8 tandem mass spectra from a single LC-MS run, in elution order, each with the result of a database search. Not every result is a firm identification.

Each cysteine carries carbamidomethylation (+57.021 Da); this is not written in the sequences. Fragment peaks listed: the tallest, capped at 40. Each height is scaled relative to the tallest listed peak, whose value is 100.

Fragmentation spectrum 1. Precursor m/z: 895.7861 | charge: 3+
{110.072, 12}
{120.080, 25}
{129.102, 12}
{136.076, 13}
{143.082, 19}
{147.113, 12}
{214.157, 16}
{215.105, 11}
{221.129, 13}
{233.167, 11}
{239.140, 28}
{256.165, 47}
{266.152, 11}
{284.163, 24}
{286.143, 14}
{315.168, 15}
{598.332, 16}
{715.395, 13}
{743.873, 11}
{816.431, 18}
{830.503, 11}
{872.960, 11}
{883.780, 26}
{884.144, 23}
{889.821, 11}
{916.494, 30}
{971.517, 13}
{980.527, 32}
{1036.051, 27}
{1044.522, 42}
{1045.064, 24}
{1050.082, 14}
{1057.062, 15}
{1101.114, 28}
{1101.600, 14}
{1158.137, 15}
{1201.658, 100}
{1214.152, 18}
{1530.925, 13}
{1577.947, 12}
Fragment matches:
- y1, 147.113
- y10, 1101.600
- y16++, 872.960
- y19++, 1044.522
- b2, 284.163
- y1-H2O, 129.102
- y3-H2O, 315.168
- b2-H2O, 266.152
- a1, 143.082
- a2, 256.165
Peptide matches: {"[+42.0106]-QISNLQQSISDAEQRGENALKDAK": 0.60}

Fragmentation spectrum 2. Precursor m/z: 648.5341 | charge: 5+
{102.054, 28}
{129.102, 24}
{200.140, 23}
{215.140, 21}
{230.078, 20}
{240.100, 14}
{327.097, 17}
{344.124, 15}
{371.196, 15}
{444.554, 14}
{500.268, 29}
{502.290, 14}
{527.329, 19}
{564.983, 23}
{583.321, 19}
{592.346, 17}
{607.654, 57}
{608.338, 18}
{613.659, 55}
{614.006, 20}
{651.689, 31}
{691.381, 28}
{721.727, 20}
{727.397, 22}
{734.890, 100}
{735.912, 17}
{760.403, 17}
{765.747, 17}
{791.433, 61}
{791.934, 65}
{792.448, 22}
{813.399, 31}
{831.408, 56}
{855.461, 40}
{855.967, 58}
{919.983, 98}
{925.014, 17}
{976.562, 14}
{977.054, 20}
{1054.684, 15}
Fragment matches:
- y11++, 691.381
- y12++, 734.890
- y13++, 791.433
- y14++, 855.461
- y15++, 919.983
- y15+++, 613.659
- b4, 500.268
- b7, 831.408
- b7-H2O, 813.399
- a1, 102.054
- internal LT, 215.140
- internal DN, 230.078
- y13++ isotope, 791.934
- y14++ isotope, 855.967
Peptide matches: {"[+42.0106]-SKELTTEIDNNIEQISSYKSEITELRR": 0.90}
Chemical formula: C137H228N38O52
Precursor mass error: -0.7 ppm
Intensity explained: 57%
Order not shown by the fragments: S1-L4, T5-E7, I8-I12, S17-R27

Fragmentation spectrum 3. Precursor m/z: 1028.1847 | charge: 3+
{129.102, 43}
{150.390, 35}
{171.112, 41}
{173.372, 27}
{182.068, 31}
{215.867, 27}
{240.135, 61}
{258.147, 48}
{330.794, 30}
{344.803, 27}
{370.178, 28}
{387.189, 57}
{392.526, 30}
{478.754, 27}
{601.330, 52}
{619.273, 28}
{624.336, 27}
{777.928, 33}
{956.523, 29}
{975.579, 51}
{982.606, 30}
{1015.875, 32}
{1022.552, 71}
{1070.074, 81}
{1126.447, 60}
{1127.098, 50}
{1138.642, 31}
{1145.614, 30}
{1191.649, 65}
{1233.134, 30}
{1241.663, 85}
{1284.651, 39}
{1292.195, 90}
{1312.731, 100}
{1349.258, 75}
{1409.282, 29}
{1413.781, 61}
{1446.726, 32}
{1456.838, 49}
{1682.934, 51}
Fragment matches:
- b2, 258.147
- b3, 387.189
- b5, 601.330
- b2-H2O, 240.135
Peptide matches: {"[+42.0106]-SKELTTEIDNNIEQISSYKSEITELR": 0.60}

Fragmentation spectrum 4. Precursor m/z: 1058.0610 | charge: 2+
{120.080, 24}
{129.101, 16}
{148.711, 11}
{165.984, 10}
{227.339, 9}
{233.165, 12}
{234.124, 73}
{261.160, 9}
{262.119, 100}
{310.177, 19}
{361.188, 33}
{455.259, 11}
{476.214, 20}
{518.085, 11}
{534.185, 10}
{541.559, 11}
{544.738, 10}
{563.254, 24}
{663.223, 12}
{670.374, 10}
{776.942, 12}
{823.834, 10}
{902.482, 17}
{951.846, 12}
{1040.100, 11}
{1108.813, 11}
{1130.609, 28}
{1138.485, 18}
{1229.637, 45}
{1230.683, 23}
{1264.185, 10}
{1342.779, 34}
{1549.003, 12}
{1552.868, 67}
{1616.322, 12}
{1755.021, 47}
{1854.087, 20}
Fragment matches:
- y2, 310.177
- y10, 1229.637
- y13, 1552.868
- y13++, 776.942
- b2, 262.119
- b3, 361.188
- b4, 476.214
- b5, 563.254
- y1-H2O, 129.101
- a2, 234.124
- imm(F), 120.080
Peptide matches: {"NFVDSPIIVDITKDTFYK": 0.90}
Chemical formula: C99H151N21O30
Precursor mass error: +6.6 ppm
Intensity explained: 52%
Order not shown by the fragments: N1-F2, P6-I8, V9-F16, Y17-K18

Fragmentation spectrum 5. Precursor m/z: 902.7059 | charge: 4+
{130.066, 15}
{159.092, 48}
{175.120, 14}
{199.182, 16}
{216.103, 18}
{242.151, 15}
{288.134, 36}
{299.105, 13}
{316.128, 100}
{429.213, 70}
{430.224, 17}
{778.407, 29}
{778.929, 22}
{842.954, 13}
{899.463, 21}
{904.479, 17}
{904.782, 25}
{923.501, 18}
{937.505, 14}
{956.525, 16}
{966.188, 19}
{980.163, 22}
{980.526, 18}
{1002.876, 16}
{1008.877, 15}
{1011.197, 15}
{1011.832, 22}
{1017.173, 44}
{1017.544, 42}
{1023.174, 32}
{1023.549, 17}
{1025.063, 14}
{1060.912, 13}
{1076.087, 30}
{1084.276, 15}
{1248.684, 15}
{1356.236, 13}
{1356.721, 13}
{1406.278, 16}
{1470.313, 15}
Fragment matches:
- y1, 175.120
- y12++, 778.407
- y14++, 899.463
- b2, 316.128
- b3, 429.213
- b25+++, 1017.173
- a2, 288.134
- imm(W), 159.092
Peptide matches: {"WELLQQVDTSTRTHNLEPYFESFINNLRR at M+1": 0.25, "WELLQQVDTSTRTHN[+0.9840]LEPYFESFINNLRR": 0.20, "WELLQQ[+0.9840]VDTSTRTHNLEPYFESFINNLRR": 0.05, "WELLQ[+0.9840]QVDTSTRTHNLEPYFESFINNLRR": 0.05}

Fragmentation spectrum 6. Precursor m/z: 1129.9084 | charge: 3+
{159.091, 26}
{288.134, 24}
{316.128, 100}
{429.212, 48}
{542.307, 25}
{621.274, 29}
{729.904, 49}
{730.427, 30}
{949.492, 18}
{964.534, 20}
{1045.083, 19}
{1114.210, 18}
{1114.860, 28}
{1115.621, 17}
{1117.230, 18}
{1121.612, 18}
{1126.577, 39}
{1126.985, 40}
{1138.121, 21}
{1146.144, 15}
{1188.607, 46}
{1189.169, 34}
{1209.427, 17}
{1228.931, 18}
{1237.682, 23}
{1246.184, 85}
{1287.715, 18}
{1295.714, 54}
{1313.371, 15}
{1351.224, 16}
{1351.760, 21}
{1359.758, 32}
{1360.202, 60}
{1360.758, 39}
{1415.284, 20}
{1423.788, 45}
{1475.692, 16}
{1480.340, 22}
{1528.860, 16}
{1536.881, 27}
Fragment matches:
- y12++, 729.904
- y21++, 1188.607
- b2, 316.128
- b3, 429.212
- a2, 288.134
- imm(W), 159.091
Peptide matches: {"WELLQQVN[+0.9840]TSTGTNNLEPLLENYIGDLRR": 0.30, "WELLQQ[+0.9840]VNTSTGTNNLEPLLENYIGDLRR": 0.10, "WELLQ[+0.9840]QVNTSTGTNNLEPLLENYIGDLRR": 0.10}
Positional isomers that this scan does not fully resolve.

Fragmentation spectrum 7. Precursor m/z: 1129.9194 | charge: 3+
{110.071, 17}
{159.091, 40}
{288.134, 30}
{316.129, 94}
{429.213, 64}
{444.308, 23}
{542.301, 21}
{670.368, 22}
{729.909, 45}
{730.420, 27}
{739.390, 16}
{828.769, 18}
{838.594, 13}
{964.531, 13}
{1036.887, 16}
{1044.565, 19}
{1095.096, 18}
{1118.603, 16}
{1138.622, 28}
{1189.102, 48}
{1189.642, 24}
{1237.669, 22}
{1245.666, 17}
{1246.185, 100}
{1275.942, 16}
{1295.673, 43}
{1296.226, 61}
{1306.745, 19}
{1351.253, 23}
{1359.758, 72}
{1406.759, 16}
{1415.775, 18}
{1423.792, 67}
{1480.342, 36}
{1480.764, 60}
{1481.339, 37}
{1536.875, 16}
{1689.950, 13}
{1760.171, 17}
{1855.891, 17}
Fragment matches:
- y3, 444.308
- y12++, 729.909
- y21++, 1189.102
- y23++, 1295.673
- b2, 316.129
- b3, 429.213
- b4, 542.301
- b5, 670.368
- a2, 288.134
- imm(W), 159.091
Peptide matches: {"WELLQQVNTSTGTNN[+0.9840]LEPLLENYIGDLRR": 0.40, "WELLQQVNTSTGTN[+0.9840]NLEPLLENYIGDLRR": 0.35, "WELLQQVNTSTGTNNLEPLLENYIGDLRR at M+1": 0.10}

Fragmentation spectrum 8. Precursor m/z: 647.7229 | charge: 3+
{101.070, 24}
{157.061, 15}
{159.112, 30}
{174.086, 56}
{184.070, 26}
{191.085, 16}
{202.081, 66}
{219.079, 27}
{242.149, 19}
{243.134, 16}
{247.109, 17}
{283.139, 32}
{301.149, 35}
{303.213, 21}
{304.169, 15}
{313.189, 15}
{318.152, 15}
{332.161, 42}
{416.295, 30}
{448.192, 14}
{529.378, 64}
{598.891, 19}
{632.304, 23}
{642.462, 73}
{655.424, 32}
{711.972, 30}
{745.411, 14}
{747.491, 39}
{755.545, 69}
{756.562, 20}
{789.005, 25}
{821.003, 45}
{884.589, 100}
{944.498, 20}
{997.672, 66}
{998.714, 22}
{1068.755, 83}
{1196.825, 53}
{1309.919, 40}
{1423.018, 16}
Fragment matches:
- y2, 303.213
- y3, 416.295
- y4, 529.378
- y5, 642.462
- y6, 755.545
- y7, 884.589
- y8, 997.672
- y10++, 598.891
- y11++, 655.424
- y12++, 711.972
- y13++, 747.491
- y14++, 821.003
- b2, 202.081
- b3, 301.149
- b6, 632.304
- y14-CH4SO++, 789.005
- b2-H2O, 184.070
- b3-H2O, 283.139
- a2, 174.086
- internal M[+15.9949]A-CO, 191.085
- internal M[+15.9949]A, 219.079
- internal LQ, 242.149
- internal LE, 243.134
- internal VM[+15.9949], 247.109
- internal M[+15.9949]AL, 332.161
- imm(Q), 101.070
Peptide matches: {"NSVM[+15.9949]ALLQALELLLIRK": 0.99}
Chemical formula: C87H157N23O24S
Precursor mass error: -1.2 ppm
Intensity explained: 73%
Order not shown by the fragments: N1-S2, Q8-A9, R16-K17

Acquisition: Species sampled: Homo sapiens. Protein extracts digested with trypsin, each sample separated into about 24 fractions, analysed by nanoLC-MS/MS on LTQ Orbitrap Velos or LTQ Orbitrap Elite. Digest: trypsin. Fragmented by HCD.